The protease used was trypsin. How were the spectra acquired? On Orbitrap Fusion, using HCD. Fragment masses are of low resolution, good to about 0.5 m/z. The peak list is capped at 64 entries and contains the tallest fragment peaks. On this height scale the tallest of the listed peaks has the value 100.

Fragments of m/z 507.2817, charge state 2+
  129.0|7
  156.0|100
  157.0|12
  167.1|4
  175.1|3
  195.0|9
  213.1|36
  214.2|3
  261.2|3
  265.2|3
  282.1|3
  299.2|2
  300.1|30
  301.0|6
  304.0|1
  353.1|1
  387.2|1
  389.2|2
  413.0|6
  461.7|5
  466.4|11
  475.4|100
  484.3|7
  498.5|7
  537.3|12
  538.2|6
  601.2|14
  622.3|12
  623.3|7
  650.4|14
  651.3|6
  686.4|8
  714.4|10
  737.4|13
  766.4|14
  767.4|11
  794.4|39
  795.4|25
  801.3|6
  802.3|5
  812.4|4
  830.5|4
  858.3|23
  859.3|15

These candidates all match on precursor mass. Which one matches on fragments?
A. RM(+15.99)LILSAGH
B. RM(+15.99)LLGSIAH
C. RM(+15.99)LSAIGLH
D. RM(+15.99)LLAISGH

Which one? D, RM(+15.99)LLAISGH. Ion types: b and y; matched: 8 for A, 7 for B, 4 for C and 12 for D.

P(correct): 99%
Annotation: y1 at 156.0; y2 at 213.1; y3 at 300.1; b8 at 858.3; b8 13C at 859.3; b5 at 601.2; b6 at 714.4; y2-H2O at 195.0; a6 at 686.4; p-H2O 2+ at 498.5; a1 at 129.0; y5 at 484.3; b7 at 801.3; y4 at 413.0; a8 at 830.5; y3-H2O at 282.1; y6 2+ at 299.2; a3 at 389.2